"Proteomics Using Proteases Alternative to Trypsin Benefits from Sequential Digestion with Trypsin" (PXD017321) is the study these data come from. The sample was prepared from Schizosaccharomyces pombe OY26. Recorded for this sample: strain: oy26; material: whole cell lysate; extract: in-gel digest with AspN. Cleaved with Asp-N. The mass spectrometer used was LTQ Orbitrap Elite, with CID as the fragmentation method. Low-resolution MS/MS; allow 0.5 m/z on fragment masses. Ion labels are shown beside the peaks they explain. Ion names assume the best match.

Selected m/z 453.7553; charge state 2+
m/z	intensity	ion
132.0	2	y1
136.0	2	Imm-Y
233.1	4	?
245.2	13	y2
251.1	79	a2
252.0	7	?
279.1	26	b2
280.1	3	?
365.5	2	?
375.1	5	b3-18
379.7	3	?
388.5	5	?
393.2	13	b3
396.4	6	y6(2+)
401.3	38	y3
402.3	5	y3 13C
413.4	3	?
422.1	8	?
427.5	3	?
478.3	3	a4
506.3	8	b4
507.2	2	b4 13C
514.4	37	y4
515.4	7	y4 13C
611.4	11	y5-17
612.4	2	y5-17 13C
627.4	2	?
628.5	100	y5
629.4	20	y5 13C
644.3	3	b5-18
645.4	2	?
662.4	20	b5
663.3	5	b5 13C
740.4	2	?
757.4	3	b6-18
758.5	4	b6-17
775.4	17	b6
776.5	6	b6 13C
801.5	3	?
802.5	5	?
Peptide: DYNLRLL (confidence 99%)
Theoretical neutral mass: 905.4971 Da; Explained intensity: 89%; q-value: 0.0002; Species: Schizosaccharomyces pombe; Residues whose order the peaks leave open: none